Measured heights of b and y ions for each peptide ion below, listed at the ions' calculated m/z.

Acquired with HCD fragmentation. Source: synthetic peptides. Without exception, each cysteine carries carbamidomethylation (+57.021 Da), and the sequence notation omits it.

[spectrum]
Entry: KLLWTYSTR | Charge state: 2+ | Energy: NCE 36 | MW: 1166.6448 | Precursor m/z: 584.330
175.1190 <11> y1, 242.1863 <9> b2, 276.1666 <2> y2, 355.2704 <9> b3, 363.1987 <5> y3, 526.2620 <12> y4, 541.3497 <1> b4, 627.3097 <49> y5, 813.3890 <81> y6, 926.4730 <100> y7
1039.5571 <49> y8

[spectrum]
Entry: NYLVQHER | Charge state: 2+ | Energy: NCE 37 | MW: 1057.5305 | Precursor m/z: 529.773
175.1190 <39> y1, 278.1135 <47> b2, 304.1616 <9> y2, 391.1976 <27> b3, 441.2205 <27> y3, 569.2791 <56> y4, 668.3475 <100> y5, 781.4315 <96> y6

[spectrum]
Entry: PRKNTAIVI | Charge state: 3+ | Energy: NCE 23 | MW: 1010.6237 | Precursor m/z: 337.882
132.1019 <67> y1, 231.1703 <5> y2, 254.1611 <2> b2, 299.1770 <2> b5++, 334.6956 <28> b6++, 391.2376 <100> b7++, 440.7718 <50> b8++, 496.2990 <2> b4, 597.3467 <6> b5, 668.3839 <18> b6
781.4679 <21> b7

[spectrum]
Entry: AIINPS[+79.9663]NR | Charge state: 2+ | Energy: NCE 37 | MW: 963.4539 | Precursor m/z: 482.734
175.1190 <100> y1, 185.1284 <78> b2, 277.1101 <19> y4++, 289.1619 <33> y2, 298.2125 <8> b3, 456.1602 <9> y3

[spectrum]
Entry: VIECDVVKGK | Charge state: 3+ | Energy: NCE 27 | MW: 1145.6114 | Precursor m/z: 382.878
147.1128 <12> y1, 204.1343 <90> y2, 213.1598 <44> b2, 265.6867 <7> y5++, 323.2001 <7> y6++, 332.2292 <98> y3, 342.2024 <2> b3, 403.2155 <71> y7++, 431.2976 <100> y4, 467.7368 <71> y8++
524.2788 <56> y9++, 530.3661 <41> y5, 617.2599 <5> b5, 645.3930 <71> y6, 805.4236 <56> y7, 934.4662 <22> y8

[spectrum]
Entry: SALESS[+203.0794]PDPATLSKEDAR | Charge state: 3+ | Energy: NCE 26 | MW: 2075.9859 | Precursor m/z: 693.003
159.0764 <25> b2, 175.1190 <3> y1, 246.1561 <84> y2, 272.1605 <47> b3, 401.2031 <46> b4, 488.2351 <17> b5, 544.2908 <42> y10++, 618.3206 <4> y5, 650.3306 <100> y12++, 705.3526 <16> y6
795.3863 <4> y13++, 838.9023 <7> y14++, 858.9124 <56> b15++, 903.4236 <15> y15++, 1087.5742 <93> y10, 1299.6539 <69> y12

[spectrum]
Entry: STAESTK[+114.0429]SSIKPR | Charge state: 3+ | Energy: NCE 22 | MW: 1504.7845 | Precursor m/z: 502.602
189.0870 <18> b2, 260.1241 <2> b3, 344.2110 <1> y6++, 389.1667 <4> b4, 465.2800 <3> y7++, 515.8038 <8> y8++, 559.3198 <27> y9++, 623.8411 <34> y10++, 659.3597 <100> y11++, 709.8835 <2> y12++

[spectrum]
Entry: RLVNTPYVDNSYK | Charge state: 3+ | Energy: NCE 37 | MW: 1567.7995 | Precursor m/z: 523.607
147.1128 <22> y1, 199.1077 <1> y3++, 270.1924 <21> b2, 292.6794 <2> b5++, 310.1761 <22> y2, 369.2609 <44> b3, 397.2082 <15> y3, 483.3038 <100> b4, 493.2349 <13> y8++, 511.2511 <33> y4
584.3515 <79> b5, 626.2780 <49> y5, 725.3464 <59> y6, 844.4676 <13> b7, 888.4098 <47> y7, 985.4625 <26> y8

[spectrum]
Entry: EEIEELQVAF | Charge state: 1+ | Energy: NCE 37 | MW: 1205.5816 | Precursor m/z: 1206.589
166.0863 <4> y1, 237.1234 <3> y2, 259.0925 <100> b2, 372.1765 <61> b3, 501.2191 <20> b4, 630.2617 <13> b5, 743.3458 <2> b6

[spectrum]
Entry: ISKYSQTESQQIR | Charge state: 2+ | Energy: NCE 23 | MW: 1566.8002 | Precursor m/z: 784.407
684.3493 <100> y11++, 727.8654 <100> y12++, 1076.5331 <100> y9, 1239.5964 <50> y10